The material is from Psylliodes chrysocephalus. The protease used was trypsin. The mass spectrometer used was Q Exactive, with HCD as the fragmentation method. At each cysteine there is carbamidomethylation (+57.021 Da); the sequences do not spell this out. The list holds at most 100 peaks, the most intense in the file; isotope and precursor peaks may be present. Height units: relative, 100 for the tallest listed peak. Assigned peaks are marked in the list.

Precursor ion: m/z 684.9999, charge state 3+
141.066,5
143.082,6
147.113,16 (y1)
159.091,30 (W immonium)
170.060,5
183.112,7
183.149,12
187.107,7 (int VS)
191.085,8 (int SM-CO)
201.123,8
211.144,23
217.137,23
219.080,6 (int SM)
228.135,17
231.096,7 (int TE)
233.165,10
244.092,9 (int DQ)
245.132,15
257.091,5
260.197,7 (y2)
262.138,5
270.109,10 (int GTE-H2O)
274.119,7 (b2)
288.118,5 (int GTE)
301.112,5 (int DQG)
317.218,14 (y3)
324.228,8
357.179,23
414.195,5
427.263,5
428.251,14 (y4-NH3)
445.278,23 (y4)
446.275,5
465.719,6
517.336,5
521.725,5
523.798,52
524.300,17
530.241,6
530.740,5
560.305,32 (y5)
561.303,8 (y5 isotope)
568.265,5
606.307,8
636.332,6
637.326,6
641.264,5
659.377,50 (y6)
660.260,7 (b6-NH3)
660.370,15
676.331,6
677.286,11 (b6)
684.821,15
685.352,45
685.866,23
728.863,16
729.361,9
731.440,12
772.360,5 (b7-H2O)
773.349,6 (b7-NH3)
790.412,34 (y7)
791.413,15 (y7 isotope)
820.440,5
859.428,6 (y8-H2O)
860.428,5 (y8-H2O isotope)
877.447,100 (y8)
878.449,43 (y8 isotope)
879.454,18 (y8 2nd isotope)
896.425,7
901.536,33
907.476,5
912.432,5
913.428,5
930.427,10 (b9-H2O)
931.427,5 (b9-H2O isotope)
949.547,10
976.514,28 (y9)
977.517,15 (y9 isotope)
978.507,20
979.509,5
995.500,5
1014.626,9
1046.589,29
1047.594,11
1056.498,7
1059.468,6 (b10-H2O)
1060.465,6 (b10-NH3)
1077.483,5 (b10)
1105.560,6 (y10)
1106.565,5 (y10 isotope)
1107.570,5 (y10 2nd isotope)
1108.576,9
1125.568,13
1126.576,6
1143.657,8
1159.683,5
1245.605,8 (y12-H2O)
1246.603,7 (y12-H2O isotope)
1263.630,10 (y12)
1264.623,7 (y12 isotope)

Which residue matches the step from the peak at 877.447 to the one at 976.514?
Delta = 99.067; match: valine (V) (residue mass 99.068).

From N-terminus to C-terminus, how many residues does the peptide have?
Peptide length = 19 residues.

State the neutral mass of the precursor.
From (m/z − 1.00728) × 3 we get 2051.978 Da.

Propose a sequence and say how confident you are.
WSTSNTLGTEVSMVDQGLK (very high)
Another precursor seems to contribute: LNEIGIVDGSILK, 2+, precursor 685.90. Ions: b2 228.135, b3 357.179, y5 517.336, y9 901.536, y10 1014.626, y11 1143.657